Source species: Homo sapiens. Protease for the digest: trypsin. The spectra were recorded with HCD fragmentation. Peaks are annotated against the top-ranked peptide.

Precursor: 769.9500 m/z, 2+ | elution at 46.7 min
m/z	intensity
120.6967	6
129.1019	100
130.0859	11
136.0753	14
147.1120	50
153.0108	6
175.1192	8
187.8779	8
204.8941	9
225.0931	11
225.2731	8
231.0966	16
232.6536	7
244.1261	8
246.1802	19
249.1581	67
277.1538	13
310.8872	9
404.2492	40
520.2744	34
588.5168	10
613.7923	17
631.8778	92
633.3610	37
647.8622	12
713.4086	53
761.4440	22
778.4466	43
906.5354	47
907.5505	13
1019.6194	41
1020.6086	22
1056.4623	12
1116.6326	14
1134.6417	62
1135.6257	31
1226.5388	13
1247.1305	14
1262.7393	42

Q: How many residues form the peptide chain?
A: It contains 13 residues.

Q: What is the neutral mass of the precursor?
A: With 1.00728 as the proton mass, (m/z − 1.00728) × 2 = 1537.885 Da.

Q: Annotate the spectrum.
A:
- 129.1019: y1-H2O
- 631.8778: y11++
- 249.1581: a2
- 1134.6417: y10
- 713.4086: y12++
- 147.1120: y1
- 906.5354: y8
- 778.4466: y7
- 1262.7393: y11
- 1019.6194: y9
- 404.2492: y4
- 633.3610: b5
- 520.2744: b4
- 761.4440: b6
- 246.1802: y2
- 136.0753: immonium Y
- 1116.6326: y10-H2O
- 277.1538: b2
- 130.0859: y1-NH3
- 244.1261: internal-KD

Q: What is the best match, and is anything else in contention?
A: {"LYKDLKNFLSAVK": 0.99}

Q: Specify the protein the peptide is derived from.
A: Bridging integrator 2 (BIN2, Q9UBW5), residues 60 to 72.

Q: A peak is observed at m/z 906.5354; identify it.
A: m/z 906.5354 corresponds to y8, i.e. the last 8 residues (KNFLSAVK), charge 1+.